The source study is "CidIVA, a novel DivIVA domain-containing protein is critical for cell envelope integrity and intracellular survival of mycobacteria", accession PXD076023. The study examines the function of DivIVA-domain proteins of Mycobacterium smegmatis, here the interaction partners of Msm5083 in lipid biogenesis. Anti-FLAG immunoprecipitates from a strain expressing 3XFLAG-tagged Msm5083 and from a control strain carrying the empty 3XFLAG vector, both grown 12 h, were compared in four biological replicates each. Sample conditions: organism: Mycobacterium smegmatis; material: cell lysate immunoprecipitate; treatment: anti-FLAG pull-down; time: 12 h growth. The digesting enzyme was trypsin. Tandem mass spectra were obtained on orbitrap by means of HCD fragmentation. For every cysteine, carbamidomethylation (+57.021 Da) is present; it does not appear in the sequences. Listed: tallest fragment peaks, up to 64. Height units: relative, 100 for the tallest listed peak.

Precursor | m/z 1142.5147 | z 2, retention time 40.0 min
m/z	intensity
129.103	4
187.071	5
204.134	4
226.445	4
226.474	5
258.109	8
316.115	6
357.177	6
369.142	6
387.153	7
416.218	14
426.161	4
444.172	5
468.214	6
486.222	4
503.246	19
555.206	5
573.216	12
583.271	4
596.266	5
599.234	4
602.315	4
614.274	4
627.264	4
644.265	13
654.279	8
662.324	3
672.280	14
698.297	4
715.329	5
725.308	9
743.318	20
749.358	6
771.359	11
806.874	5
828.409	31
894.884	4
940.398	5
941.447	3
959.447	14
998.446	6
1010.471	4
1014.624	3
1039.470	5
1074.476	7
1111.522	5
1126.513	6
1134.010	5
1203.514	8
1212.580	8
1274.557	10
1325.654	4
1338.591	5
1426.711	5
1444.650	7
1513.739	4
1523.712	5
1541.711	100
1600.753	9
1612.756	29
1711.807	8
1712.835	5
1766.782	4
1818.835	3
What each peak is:
y2: 204.134
y4: 416.218
y5: 503.246
y6: 602.315
y8: 828.409
y9: 959.447
y10: 1074.476
y11: 1203.514
y12: 1274.557
y14: 1444.650
y15: 1541.711
y15²⁺: 771.359
y16: 1612.756
y16²⁺: 806.874
y17: 1711.807
b2: 187.071
b3: 316.115
b5: 444.172
b6: 573.216
b7: 672.280
b8: 743.318
b11: 1010.471
y1-H2O: 129.103
y5-NH3: 486.222
y9-H2O: 941.447
y15-H2O: 1523.712
b5-H2O: 426.161
b6-H2O: 555.206
b7-H2O: 654.279
b8-H2O: 725.308
a8: 715.329
precursor-NH3²⁺: 1134.010
int(EGA): 258.109
int(GAEV): 357.177
int(EEGA): 387.153
int(PGLAED): 583.271
Rank 1: GEEGAEVAPGLAEDMPEVSPDGK
Reliability: very strong, 98%
Not ruled out: n/a
PTMs: none
Formula: C95H150N24O39S
Calculated monoisotopic mass: 2283.0213 Da
Backbone bonds with an ion: 16 of 22
Neutral mass: 2283.015 Da
Residues whose order the peaks leave open: G1-E2, G4-A5, G10-L11, P16-E17, P20-D21, G22-K23